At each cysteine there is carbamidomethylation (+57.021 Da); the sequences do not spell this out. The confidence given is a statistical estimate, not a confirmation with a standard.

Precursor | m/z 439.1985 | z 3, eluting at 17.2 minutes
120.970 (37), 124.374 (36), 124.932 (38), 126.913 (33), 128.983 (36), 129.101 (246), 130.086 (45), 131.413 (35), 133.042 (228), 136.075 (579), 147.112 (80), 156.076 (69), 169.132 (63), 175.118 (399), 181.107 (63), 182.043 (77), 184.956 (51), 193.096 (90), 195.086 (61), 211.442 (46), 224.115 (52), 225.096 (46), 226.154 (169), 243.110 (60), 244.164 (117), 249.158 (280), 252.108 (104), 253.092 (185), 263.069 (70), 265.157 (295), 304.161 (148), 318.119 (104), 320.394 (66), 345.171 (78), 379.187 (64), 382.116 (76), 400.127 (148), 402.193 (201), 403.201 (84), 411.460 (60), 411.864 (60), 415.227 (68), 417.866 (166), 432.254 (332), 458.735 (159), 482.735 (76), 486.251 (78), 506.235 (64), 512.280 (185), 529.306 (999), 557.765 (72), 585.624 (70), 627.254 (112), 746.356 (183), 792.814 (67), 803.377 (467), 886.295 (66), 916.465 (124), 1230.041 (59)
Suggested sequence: HN[Deamidated]M[Oxidation]LGGCPKER
Reliability: 0.98
Calculated mass: 1314.5809 Da | Mass error: -5.5 ppm | Matched intensity: 60% | Protein match: Glutathione S-transferase class-mu 26 kDa isozyme (P08515) | Protein positions: 79-89 | Organism: Schistosoma japonicum | Observed mass: 1314.574 Da
Labelled peaks: y1 (175.118), y2 (304.161), y3 (432.254), y4 (529.306), y4 2+ (265.157), y5 2+ (345.171), y6 (746.356), y7 (803.377), y7 2+ (402.193), y8 (916.465), y8 2+ (458.735), b2 (253.092), b3 (400.127), b6 (627.254), y3-NH3 (415.227), y4-NH3 (512.280), b3-H2O (382.116), b5-CH4SO (506.235), a2 (225.096), parent-CH4SO 3+ (417.866), internal PK (226.154), internal N[Deamidated]M[Oxidation] (263.069), immonium C(cam) (133.042)

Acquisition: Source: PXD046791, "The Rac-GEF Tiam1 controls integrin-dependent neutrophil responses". This sample is of Mus musculus origin. Recorded for this sample: material: neutrophils; treatment: fMLP; bait GST-Rac1-G15A; extract: GST-Rac1-G15A pull-down, high-pH reversed-phase fractions. The sample was digested using trypsin. Spectra were acquired by HCD fragmentation; the instrument was Orbitrap Fusion Lumos.